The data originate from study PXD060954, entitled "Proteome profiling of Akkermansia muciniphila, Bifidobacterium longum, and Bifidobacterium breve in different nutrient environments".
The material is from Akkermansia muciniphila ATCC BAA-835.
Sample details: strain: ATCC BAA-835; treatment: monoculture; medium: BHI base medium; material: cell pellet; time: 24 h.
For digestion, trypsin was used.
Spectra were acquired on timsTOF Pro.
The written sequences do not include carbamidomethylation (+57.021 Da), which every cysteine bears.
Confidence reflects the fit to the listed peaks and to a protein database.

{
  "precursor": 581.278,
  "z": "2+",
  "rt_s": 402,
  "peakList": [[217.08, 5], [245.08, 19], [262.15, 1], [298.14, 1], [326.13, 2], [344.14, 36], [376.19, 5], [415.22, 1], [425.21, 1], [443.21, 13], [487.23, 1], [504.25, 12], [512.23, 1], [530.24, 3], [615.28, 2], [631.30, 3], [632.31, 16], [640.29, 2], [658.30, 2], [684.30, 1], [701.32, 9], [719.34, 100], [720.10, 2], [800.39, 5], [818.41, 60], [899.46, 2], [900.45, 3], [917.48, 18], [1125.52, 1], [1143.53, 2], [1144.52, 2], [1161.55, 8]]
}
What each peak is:
y2 +SR: 262.15
y3 +N: 376.19
y4 +Q: 504.25
y5 +Q: 632.31
y6 +S: 719.34
y7 +V: 818.41
y8 +V: 917.48
b2 +DE: 245.08
b3 +V: 344.14
b4 +V: 443.21
b5 +S: 530.24
b6 +Q: 658.30
y4-17: 487.23
y5-17: 615.28
y8-18: 899.46
y8-17: 900.45
b3-18: 326.13
b5-18: 512.23
b6-18: 640.29
a2: 217.08
a4: 415.22
prec: 1161.55
Candidate sequences:
1. DEVVSQQNSR, 0.99
Calculated monoisotopic mass: 1160.5422 Da | Matched intensity: 92% | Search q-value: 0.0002 | Protein: Small ribosomal subunit protein uS3 (rpsC, B2UMT3) | Location: 208-217 | Precursor neutral mass: 1160.541 Da | Order taken from the database: D1-E2, S9-R10